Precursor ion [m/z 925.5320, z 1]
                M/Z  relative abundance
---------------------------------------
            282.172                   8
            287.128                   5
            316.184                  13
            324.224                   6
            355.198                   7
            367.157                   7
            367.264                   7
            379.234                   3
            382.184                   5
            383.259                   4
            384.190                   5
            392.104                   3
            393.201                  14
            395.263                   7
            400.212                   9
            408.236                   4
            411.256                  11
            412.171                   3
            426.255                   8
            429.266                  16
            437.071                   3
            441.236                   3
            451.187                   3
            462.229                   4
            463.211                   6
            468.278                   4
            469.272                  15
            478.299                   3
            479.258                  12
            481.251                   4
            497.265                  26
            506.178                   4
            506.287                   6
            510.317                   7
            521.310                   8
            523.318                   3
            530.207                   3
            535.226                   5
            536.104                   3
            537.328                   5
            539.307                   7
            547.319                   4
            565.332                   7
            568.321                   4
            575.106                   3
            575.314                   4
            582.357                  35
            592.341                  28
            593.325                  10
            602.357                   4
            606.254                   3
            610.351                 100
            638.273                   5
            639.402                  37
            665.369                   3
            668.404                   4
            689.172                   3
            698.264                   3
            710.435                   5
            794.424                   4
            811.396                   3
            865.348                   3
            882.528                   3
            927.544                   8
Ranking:
  SQAPLLPSL 0.98
PTMs: none | Formula: C42H72N10O13 | Calculated mass: 924.5280 Da | Precursor error: -3.6 ppm | Bond coverage: 6 of 8 | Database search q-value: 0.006 | From protein: Hamartin (TSC1, Q92574) | Species: Homo sapiens | Neutral mass: 924.525 Da | Order not shown by the fragments: S1-Q2, P7-S8
Fragment matches: 287.128: b3; 316.184: y3; 324.224: internal-PLL; 367.157: b4-NH3; 384.190: b4; 395.263: internal-APLL; 411.256: y4-H2O; 429.266: y4; 469.272: a5; 479.258: b5-H2O; 497.265: b5; 582.357: a6; 592.341: b6-H2O; 593.325: b6-NH3; 610.351: b6; 639.402: y6; 710.435: y7; 794.424: b8

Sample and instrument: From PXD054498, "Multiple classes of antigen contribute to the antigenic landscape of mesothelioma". The origin of the sample is Homo sapiens. Experimental condition: material: pleural effusion cells; clinical group: epithelioid malignant pleural mesothelioma; extract: HLA class I peptides (W6/32 immunoprecipitation). The peptides were analyzed without enzymatic digestion. Spectra from Bruker Daltonics timsTOF series.